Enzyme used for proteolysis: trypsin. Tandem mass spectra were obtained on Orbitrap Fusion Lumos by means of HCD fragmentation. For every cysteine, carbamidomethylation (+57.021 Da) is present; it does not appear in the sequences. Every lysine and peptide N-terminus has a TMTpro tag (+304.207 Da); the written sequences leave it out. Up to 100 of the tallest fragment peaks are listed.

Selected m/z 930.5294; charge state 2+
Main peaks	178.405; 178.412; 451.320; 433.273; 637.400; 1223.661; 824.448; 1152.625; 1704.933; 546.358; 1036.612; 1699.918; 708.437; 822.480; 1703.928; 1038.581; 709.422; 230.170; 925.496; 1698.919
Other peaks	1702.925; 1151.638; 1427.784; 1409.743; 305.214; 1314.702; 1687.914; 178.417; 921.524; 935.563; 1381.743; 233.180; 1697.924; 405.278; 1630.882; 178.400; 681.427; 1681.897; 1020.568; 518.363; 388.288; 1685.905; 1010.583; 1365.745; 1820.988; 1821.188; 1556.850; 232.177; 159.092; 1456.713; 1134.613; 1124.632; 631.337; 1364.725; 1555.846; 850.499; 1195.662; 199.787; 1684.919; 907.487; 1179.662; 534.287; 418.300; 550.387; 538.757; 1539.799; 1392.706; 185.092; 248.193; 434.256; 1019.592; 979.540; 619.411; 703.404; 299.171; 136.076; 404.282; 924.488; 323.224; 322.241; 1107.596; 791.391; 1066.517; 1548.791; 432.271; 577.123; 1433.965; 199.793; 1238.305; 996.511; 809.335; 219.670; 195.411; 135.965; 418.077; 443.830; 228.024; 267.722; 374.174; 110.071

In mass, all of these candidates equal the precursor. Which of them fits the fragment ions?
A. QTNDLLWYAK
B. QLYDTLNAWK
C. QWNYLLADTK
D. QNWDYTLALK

The answer is B. Matches (b and y ions) = 4 for A, 18 for B, 4 for C and 4 for D.

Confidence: 99%
Annotated peaks:
136.08  Y immonium
159.09  W immonium
299.17  internal-LNA
305.21  whole tag
405.28  a1
433.27  b1
451.32  y1
518.36  a2
546.36  b2
637.40  y2
681.43  a3
708.44  y3
709.42  b3
822.48  y4
824.45  b4
907.49  b5-H2O
921.52  precursor-H2O++
925.50  b5
935.56  y5
1010.58  a6
1019.59  y6-NH3
1020.57  b6-H2O
1036.61  y6
1038.58  b6
1124.63  a7
1134.61  b7-H2O
1151.64  y7
1152.63  b7
1195.66  a8
1223.66  b8
1314.70  y8
1381.74  a9
1392.71  b9-NH3
1409.74  b9
1427.78  y9